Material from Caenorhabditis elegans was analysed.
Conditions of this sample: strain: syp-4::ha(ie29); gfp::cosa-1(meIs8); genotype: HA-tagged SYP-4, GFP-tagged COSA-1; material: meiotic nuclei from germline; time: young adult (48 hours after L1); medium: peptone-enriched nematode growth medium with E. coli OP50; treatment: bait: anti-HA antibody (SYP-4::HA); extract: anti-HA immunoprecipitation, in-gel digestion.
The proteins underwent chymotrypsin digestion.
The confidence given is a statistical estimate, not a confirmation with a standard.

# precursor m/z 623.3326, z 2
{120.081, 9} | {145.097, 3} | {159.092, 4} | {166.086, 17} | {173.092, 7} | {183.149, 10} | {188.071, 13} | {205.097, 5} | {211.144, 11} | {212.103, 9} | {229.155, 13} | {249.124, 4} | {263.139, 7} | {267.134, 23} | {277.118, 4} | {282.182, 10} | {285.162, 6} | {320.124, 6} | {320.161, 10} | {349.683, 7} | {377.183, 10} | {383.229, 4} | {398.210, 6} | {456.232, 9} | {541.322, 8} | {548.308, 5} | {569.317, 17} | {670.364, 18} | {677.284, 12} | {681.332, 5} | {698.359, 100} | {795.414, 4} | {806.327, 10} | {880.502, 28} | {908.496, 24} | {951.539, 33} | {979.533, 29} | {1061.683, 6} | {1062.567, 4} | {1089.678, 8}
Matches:
* RNNALEPLATF (almost certain)
Theoretical neutral mass: 1244.6513 Da
Explained intensity: 79%
Bonds covered: 7 of 10
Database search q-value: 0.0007
Protein: V-type proton ATPase subunit (vha-16, Q95YD5)
Residues: 83-93
Precursor neutral mass: 1244.651 Da
Order not shown by the fragments: R1-A4
Fragment matches:
166.086 y(1)
267.134 y(2)
548.308 y(5)
456.232 b(4)
569.317 b(5)
285.162 b(5)^2
698.359 b(6)
349.683 b(6)^2
795.414 b(7)
398.210 b(7)^2
908.496 b(8)
979.533 b(9)
249.124 y(2)-18
320.161 y(3)-18
681.332 b(6)-17
1062.567 b(10)-18
541.322 a(5)
670.364 a(6)
880.502 a(8)
951.539 a(9)
145.097 AT-28 internal
173.092 AT internal
183.149 PL-28 internal
211.144 PL internal
282.182 PLA internal
383.229 PLAT internal
120.081 immonium F